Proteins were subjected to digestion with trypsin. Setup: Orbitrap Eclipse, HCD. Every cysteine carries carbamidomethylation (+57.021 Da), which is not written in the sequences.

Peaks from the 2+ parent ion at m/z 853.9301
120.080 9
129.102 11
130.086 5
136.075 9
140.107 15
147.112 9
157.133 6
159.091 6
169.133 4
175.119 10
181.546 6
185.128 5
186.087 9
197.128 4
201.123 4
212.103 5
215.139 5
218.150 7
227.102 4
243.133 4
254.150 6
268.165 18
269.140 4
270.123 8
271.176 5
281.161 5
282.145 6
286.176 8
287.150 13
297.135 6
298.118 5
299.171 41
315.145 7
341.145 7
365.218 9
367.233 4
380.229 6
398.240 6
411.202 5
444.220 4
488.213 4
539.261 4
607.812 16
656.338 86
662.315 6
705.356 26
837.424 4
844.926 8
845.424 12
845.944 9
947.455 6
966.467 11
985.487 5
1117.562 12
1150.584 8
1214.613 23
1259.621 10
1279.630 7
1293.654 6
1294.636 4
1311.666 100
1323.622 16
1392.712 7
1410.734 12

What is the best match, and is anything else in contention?
QWLEK[+56.0262]NFPNEFAK 90%

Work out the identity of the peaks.
ion	m/z
immonium F	120.080
y1-H2O+	129.102
y1-NH3+	130.086
y1+	147.112
immonium W	159.091
y2-NH3+	201.123
y2+	218.150
a2+	287.150
b2-H2O+	297.135
b2-NH3+	298.118
b2+	315.145
PNE internal	341.145
y3+	365.218
b3-NH3+	411.202
FPNE internal	488.213
b4-H2O+	539.261
y6+	705.356
b6-H2O+	837.424
p-H2O++	844.926
p-H2O++ iso1	845.424
y8+	966.467
y9+	1150.584
y10+	1279.630
y11+	1392.712